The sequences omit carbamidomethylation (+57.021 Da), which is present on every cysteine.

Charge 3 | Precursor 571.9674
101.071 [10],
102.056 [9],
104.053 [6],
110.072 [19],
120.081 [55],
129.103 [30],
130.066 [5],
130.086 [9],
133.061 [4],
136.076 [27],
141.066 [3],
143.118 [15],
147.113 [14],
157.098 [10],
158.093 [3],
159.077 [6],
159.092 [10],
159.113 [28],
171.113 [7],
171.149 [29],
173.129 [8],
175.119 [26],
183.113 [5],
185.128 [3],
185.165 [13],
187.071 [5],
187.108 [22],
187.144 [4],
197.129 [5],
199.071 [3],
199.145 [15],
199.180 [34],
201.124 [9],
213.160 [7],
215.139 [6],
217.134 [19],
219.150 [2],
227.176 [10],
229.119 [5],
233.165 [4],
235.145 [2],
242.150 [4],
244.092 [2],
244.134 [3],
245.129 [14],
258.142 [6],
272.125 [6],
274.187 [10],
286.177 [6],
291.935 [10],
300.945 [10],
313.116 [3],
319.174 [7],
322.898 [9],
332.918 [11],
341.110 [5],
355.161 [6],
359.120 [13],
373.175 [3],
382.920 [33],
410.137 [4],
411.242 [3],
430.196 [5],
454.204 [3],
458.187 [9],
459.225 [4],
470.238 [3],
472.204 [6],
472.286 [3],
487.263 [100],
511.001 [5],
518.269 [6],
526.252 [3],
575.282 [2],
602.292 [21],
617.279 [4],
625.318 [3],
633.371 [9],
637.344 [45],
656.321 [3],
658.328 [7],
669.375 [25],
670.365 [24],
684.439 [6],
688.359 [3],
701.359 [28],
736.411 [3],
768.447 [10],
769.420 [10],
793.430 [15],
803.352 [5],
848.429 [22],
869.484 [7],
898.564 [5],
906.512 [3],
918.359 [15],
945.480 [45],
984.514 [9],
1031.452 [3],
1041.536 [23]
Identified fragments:
175.12: y1 +R
637.34: y5
319.17: y5^2+
736.41: y6 +V
793.43: y7 +G
906.51: y8 +L
658.33: y11^2+ +FDM[Oxidation]
187.11: b2 +SV
286.18: b3 +V
158.09: y1-NH3
518.27: y9-H2O^2+
159.11: a2
410.14: int FDM[Oxidation]
102.06: immonium E
104.05: immonium M
110.07: immonium H
120.08: immonium F
Ranking:
* SVVIFDM[Oxidation]LGVPEVHR, 90%
PTMs: oxidation on M7
Calculated monoisotopic mass: 1712.8920 Da
Precursor error: -6.8 ppm
Bond coverage: 8 of 14
Source protein: methionine--tRNA ligase (Tb10.70.6470, Q38C91)
Taxon: Trypanosoma brucei
Likely interfering peptide: VVINGADVPFVDPNTR (3+, m/z 571.64): b2 199.15, y4 487.26, y5 602.29, y6 701.36, y7 848.43, y8 945.48

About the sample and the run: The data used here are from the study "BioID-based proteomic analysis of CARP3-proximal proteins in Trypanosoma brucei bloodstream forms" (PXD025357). The sample was obtained from Trypanosoma brucei. BioID streptavidin enrichment; short SDS-PAGE single band, reduction, alkylation, in-gel trypsin digest; nanoLC C18 108 min gradient on Q Exactive, positive mode, top-12 data-dependent HCD. Recorded for this sample: material: cells; time: bloodstream form. The digestion used trypsin. The measurements were made on Q Exactive. Peaks come from MaxQuant's processed lists, in which most multiply charged fragments are given as 1+.